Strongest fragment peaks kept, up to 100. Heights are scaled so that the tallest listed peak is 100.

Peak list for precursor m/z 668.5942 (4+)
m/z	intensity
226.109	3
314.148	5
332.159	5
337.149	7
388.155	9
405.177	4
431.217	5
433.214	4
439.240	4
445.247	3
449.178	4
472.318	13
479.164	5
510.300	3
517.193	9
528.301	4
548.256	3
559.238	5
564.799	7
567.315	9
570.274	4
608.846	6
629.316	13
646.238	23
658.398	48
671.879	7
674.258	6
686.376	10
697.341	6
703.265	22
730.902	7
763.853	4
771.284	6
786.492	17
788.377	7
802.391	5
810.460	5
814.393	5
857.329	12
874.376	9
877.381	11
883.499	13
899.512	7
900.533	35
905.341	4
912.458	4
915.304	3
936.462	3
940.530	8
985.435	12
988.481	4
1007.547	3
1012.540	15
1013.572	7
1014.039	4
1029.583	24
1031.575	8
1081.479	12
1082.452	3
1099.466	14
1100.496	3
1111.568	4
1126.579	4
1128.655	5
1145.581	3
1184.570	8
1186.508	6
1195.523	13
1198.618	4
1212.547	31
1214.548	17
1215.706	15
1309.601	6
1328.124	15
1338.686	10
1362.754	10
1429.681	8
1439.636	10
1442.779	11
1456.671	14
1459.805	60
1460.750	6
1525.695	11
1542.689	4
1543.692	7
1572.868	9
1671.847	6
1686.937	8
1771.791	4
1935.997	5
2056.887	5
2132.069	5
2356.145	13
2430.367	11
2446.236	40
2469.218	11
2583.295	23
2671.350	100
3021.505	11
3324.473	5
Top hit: SHYEEGPGKNLPFSVENKWRLLA, 99%
Elemental formula: C122H183N33O35
Calculated mass: 2670.3554 Da
Mass error: -2.9 ppm
Cleavages seen: 18 of 22
Species: Mus musculus
Precursor neutral mass: 2670.348 Da
Assignments: 2671.350 [precursor+], 1459.805 [y12+], 658.398 [y5+], 900.533 [y7+], 1212.547 [b11+], 1029.583 [y8+], 646.238 [b5+], 703.265 [b6+], 786.492 [y6+], 1215.706 [y10+], 1012.540 [y8-NH3+], 1456.671 [b13+], 1099.466 [b10+], 1195.523 [b11-NH3+], 472.318 [y4+], 883.499 [y7-NH3+], 2356.145 [b20+], 1081.479 [b10-H2O+], 857.329 [b8+], 985.435 [b9+], 1442.779 [y12-NH3+], 2469.218 [b21+], 1525.695 [b14-H2O+], 1439.636 [b13-NH3+], 1362.754 [y11+], 1572.868 [y13+], 517.193 [b4+], 388.155 [b3+], 1686.937 [y14+], 1543.692 [b14+], 899.512 [y15-NH3++], 1013.572 [y18++], 1309.601 [b12+], 1128.655 [y9+], 314.148 [internal PFS-H2O], 332.159 [internal PFS], 1771.791 [b16+], 763.853 [b14-NH3++], 510.300 [internal PGKNL], 1082.452 [b10-NH3+], 548.256 [b15+++], 1100.496 [b19++]

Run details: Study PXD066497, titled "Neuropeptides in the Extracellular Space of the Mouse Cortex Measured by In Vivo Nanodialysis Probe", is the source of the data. The sample was prepared from Mus musculus. Dialysate: collected in capillaries, C18 ZipTip cleanup. Tissue: three-step extraction (water, acidified acetone, 0.25% formic acid). nanoElute C18 column (75 µm x 150 mm), 0.1% formic acid/acetonitrile gradient, timsTOF Pro, DDA-PASEF or PRM-PASEF. Proteolytic digestion was not part of the sample preparation. Note that the instrument was timsTOF Pro.